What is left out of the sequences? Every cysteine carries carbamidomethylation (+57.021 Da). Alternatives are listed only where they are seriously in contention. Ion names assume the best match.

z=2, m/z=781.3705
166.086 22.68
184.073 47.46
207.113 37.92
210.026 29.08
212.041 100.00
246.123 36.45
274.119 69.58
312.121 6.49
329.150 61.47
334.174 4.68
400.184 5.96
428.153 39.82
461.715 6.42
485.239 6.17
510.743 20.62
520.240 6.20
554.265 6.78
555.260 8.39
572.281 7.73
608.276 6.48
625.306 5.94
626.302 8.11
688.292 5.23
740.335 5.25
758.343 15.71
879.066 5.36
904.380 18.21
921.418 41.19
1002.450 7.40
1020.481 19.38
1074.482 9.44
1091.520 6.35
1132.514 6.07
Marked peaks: 166.09 -> y1 +F, 329.15 -> y2 +Y, 400.18 -> y3 +A, 274.12 -> b2 +SW, 572.28 -> b5 +LNA, 758.34 -> b7 +AD, 921.42 -> b8 +Y, 1020.48 -> b9 +V, 1091.52 -> b10 +A, 554.27 -> b5-H2O, 555.26 -> b5-NH3, 625.31 -> b6-H2O, 626.30 -> b6-NH3, 740.34 -> b7-H2O, 904.38 -> b8-NH3, 1002.45 -> b9-H2O, 1074.48 -> b10-NH3, 246.12 -> a2, 334.17 -> int YVA
Best match: SWLNAADYVAAAYF, probability 99%
PTMs: none
Chemical formula: C75H100N16O21
Calculated monoisotopic mass: 1560.7249 Da
Error: +1.0 ppm
Bonds covered: 9 of 13
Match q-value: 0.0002
Protein: Protein LEG1 homolog (LOC106607754, A0A1S3S853)
Location: 243-256
Observed mass: 1560.726 Da
Cleavage: one end was not made by the enzyme
Order taken from the database: S1-W2, L3-A5, A6-D7

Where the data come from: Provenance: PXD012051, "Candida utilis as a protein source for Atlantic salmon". Taxon: Salmo salar. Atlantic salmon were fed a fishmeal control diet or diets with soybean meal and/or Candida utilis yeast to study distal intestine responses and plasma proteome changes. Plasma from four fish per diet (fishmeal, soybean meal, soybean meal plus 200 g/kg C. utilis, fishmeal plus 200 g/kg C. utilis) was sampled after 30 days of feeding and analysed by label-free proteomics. Sample details: material: blood plasma. Peptides were produced with trypsin as the protease. Spectra from Q Exactive.